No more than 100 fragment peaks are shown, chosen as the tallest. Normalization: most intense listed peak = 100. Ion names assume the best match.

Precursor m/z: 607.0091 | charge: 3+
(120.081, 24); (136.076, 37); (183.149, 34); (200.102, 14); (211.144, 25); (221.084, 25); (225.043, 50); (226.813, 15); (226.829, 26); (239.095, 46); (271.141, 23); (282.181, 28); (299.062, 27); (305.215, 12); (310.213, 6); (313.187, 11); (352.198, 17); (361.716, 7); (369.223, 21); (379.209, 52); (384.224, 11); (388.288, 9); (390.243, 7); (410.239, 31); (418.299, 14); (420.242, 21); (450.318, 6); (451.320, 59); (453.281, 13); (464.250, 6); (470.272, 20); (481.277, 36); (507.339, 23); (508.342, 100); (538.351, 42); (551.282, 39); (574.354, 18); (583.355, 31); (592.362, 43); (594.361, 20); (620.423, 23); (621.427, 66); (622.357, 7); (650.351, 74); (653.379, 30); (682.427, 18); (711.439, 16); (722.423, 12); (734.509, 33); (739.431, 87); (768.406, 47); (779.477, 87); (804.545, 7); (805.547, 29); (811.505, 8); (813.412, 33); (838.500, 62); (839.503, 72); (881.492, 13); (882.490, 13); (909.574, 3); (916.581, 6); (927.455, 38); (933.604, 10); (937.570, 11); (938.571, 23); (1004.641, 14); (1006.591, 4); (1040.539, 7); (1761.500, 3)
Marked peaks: y3 (369.223), y4 (470.272), y5 (583.355), y6 (682.427), y7 (779.477), y7²⁺ (390.243), b1 (420.242), b2 (551.282), b3 (650.351), b4 (813.412), b5 (927.455), b6 (1040.539), y3-NH3 (352.198), a3 (622.357), internal LPV (310.213), immonium Y (136.076), intact tag (305.215)
Ranked matches:
#1 (tmtpro)-DMVYNLPVLTPPR: 99%
Calculated monoisotopic mass: 1818.0034 Da
Precursor error: +1.1 ppm
Intensity explained: 25%
Backbone bonds with an ion: 10 of 12
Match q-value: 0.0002
Residues whose order the peaks leave open: P11-R13
Apparently also in the isolation window: (tmtpro)-LSSFVVLDDSK(tmtpro), 3+, precursor 606.69. Ions: y1 (451.320), y2 (538.351), b3 (592.362), y3 (653.379), b4 (739.431), y4 (768.406), b5 (838.500), y5 (881.492), b6 (937.570)

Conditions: Protein cleavage by trypsin. The instrument was Orbitrap Fusion Lumos.